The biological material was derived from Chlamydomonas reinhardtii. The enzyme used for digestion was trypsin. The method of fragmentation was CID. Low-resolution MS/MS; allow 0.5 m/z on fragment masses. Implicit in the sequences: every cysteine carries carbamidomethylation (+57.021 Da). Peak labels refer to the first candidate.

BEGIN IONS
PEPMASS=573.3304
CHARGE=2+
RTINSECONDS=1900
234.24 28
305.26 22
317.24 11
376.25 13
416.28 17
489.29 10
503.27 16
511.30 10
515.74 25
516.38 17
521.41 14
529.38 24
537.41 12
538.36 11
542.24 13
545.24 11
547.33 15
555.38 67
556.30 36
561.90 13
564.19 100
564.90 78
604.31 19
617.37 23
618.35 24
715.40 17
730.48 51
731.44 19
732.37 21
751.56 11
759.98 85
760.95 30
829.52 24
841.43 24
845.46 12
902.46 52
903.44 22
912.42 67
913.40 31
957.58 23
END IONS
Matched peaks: 234.24 -> y2, 305.26 -> y3, 376.25 -> y4, 489.29 -> y5, 617.37 -> y6, 730.48 -> y7, 829.52 -> y8, 957.58 -> y10, 317.24 -> b4, 416.28 -> b5, 529.38 -> b6, 841.43 -> b9, 912.42 -> b10, 511.30 -> b6-H2O, 564.19 -> p-H2O++, 731.44 -> y7 isotope, 913.40 -> b10 isotope
Top candidate: STGAVLQIAASK
Estimated confidence: confident
Alternatives: none
PTMs: none
Chemical formula: C49H88N14O17
Monoisotopic mass: 1144.6452 Da
Backbone bonds with an ion: 8 of 11
Observed mass: 1144.646 Da
Specificity: one end was not made by the enzyme